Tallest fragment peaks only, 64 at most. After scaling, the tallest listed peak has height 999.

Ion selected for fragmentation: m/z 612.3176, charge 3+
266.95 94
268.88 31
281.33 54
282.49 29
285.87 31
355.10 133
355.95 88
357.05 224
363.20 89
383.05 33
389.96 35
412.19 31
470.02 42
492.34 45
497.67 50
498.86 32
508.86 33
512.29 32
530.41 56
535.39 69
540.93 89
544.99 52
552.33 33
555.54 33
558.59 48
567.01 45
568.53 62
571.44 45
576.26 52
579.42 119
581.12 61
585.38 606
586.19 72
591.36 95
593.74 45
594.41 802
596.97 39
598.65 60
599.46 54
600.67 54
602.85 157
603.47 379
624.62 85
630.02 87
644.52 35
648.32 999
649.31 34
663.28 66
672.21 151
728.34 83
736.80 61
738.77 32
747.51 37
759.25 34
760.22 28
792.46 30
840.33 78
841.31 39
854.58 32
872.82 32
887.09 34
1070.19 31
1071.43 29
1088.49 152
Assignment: VPYTAGIGLESVGVETDK
Match confidence: very high
Mods: none; Chemical formula: C81H131N19O29; Mass error: -2.7 ppm; Bond coverage: 6 of 17; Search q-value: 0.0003; Stretches of unproven order: V1-A5, G6-S11, T16-K18
Matched peaks: 648.32 y6, 594.41 b12 2+, 585.38 b12-H2O 2+, 1088.49 b11, 672.21 b14 2+, 591.36 y5, 266.95 b5 2+, 363.20 y3, 728.34 b15-H2O 2+ or b15-NH3 2+, 747.51 y7, 649.31 y6 13C

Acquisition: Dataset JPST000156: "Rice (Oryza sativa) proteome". Species of origin: Oryza sativa. Shotgun proteogenomics of undifferentiated cultured rice cells to build a proteome database that maps peptides to the rice genome and finds novel gene features. Tryptic digests were analysed unfractionated or after strong cation exchange or isoelectric focusing fractionation. Cleaved with trypsin. MS used: LTQ Orbitrap. MS2 resolution: low (0.5 m/z tolerance).